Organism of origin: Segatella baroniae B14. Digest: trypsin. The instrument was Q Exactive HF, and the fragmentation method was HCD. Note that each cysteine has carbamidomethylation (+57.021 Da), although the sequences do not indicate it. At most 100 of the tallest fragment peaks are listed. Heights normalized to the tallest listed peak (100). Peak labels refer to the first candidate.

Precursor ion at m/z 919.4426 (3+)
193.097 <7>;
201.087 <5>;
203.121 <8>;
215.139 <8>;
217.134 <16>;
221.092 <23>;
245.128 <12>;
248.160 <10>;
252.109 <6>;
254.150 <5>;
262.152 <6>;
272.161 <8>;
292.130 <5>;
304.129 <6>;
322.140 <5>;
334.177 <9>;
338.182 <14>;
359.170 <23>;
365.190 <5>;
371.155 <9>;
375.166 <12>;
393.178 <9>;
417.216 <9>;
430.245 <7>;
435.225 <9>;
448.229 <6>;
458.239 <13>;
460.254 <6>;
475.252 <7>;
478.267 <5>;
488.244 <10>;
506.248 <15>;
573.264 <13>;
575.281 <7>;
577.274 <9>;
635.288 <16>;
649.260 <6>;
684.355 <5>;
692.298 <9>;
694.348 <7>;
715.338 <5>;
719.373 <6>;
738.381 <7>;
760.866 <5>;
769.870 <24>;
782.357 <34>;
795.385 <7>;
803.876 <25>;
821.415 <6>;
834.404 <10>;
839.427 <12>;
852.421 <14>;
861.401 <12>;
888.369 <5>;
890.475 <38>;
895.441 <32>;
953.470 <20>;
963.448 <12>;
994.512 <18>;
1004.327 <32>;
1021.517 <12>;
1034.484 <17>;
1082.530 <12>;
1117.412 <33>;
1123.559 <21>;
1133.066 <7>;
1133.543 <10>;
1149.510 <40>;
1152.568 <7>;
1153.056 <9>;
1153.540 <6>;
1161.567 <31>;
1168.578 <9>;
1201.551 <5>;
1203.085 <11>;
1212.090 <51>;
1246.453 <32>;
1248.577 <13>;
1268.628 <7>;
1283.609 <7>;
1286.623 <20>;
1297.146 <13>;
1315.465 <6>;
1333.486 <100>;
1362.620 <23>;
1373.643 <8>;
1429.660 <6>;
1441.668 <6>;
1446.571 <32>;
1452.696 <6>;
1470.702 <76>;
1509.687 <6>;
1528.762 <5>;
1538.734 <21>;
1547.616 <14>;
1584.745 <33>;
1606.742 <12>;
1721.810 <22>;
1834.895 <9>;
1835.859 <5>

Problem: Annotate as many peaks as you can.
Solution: 248.160 [y2]; 506.248 [y4]; 635.288 [y5]; 782.357 [y6]; 895.441 [y7]; 448.229 [y7 2+]; 994.512 [y8]; 1123.559 [y9]; 1373.643 [y11]; 1584.745 [y13]; 1721.810 [y14]; 861.401 [y14 2+]; 1834.895 [y15]; 1082.530 [y18 2+]; 1133.066 [y19 2+]; 1161.567 [y20 2+]; 1212.090 [y21 2+]; 1268.628 [y22 2+]; 1297.146 [y23 2+]; 221.092 [b2]; 334.177 [b3]; 435.225 [b4]; 694.348 [b7]; 1286.623 [b12]; 488.244 [y4-H2O]; 1152.568 [y20-H2O 2+]; 1153.056 [y20-NH3 2+]; 1203.085 [y21-H2O 2+]; 417.216 [b4-H2O]; 575.281 [b6-H2O]; 1452.696 [b14-H2O]; 193.097 [a2]; 254.150 [internal-GIT-H2O]; 272.161 [internal-GIT]

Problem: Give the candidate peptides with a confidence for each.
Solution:
1. YGITGTTEVLHNPSYEVLFEEETK (0.90)
Probable co-eluting peptide: MVPFNVDAEDMIQEAK/2 at m/z 918.93, with 475.252 [y4]; 719.373 [y6]; 834.404 [y7]; 963.448 [y8]; 1034.484 [y9]; 1149.510 [y10]; 1248.577 [y11]; 1362.620 [b12]; 1509.687 [y13]; 1606.742 [y14]